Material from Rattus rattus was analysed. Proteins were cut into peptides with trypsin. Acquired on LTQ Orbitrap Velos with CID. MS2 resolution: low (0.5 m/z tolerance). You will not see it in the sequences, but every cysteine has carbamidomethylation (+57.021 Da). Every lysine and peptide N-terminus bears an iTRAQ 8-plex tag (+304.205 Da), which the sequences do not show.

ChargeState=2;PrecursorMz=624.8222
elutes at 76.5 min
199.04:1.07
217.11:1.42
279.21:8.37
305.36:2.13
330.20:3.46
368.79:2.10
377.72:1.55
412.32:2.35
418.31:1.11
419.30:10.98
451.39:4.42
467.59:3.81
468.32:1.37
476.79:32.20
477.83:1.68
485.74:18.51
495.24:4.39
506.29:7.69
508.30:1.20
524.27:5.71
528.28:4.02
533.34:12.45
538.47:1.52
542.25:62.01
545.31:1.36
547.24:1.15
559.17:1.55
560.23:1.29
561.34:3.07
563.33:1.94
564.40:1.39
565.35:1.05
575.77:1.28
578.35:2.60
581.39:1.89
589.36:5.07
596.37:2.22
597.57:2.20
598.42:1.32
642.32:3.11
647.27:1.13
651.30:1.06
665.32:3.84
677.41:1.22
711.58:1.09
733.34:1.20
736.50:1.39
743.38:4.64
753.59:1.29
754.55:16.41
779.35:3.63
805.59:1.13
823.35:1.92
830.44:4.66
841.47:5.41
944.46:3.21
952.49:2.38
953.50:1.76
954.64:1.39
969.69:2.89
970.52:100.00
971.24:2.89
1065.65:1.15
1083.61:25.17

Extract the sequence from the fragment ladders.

At charge 2+, a precursor m/z of 624.8222 gives a neutral mass of 1247.630 Da.

y ions, from the C-terminus, starting at water plus a proton (19.018):
y2 279.21: +260.19 = a gap that may be E + M, or F + L/I, or L/I + M(+15.99), or P + Y (this step gives no order)
y4 495.24: +216.03 = a gap that may be D + T, or E + S (this step gives no order)
y5 642.32: +147.08 = F
y6 743.38: +101.06 = T
y7 830.44: +87.06 = S
What is left from the last y ion to MH+: 418.20 = N with the terminal +304.21

b ions read from the N-terminal end; the starting point is a proton (1.007):
b1 419.30: +418.29 = N with the terminal +304.21
b2 506.29: +86.99 = S
b4 754.55: +248.26 = a gap that may be F + T, or M(+15.99) + T (this step gives no order)
b5 841.47: +86.92 = S
b6 970.52: +129.05 = E
b7 1083.61: +113.09 = L/I
Delta mass, final b ion to full peptide (MH+ minus water): 147.02 = F

Match: NSTFSELF, calculated mass 1247.634 Da. These steps cannot tell L from I.

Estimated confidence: confident, 99%
Peak identities:
- 970.52: b6
- 1083.61: b7
- 754.55: b4
- 419.30: b1
- 279.21: y2
- 506.29: b2
- 841.47: b5
- 589.36: b3-H2O
- 830.44: y7
- 743.38: y6
- 495.24: y4
- 642.32: y5
- 952.49: b6-H2O